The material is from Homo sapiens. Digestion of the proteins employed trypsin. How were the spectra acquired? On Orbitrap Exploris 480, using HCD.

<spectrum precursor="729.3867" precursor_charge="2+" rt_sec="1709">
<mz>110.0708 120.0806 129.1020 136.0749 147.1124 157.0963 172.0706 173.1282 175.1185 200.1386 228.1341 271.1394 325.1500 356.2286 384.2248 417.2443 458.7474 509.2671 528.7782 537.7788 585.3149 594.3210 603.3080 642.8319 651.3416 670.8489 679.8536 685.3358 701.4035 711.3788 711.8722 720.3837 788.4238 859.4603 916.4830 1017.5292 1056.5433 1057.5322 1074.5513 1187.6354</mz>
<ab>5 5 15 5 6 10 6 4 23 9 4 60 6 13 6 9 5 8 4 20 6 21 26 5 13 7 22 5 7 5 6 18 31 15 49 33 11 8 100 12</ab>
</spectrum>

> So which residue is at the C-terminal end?
Arginine (R).

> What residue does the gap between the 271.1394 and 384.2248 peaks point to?
The difference is 113.0854, which corresponds to leucine or isoleucine (L/I), residue mass 113.0841.

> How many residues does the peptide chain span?
Its length is 15 residues.

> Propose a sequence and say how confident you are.
VGNLGTGAGKGELER (very strong, 99%)

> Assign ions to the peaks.
| m/z | ion |
|---|---|
| 175.12 | y1 |
| 417.24 | y3 |
| 603.31 | y5 |
| 788.42 | y7 |
| 859.46 | y8 |
| 916.48 | y9 |
| 458.75 | y9(2+) |
| 1017.53 | y10 |
| 509.27 | y10(2+) |
| 1074.55 | y11 |
| 537.78 | y11(2+) |
| 1187.64 | y12 |
| 594.32 | y12(2+) |
| 651.34 | y13(2+) |
| 679.85 | y14(2+) |
| 157.10 | b2 |
| 271.14 | b3 |
| 384.22 | b4 |
| 1056.54 | y11-18 |
| 1057.53 | y11-17 |
| 528.78 | y11-18(2+) |
| 585.31 | y12-18(2+) |
| 642.83 | y13-17(2+) |
| 670.85 | y14-18(2+) |
| 129.10 | a2 |
| 356.23 | a4 |
| 720.38 | prec-18(2+) |
| 172.07 | int GN |
| 200.14 | int NL-28 |
| 228.13 | int NL |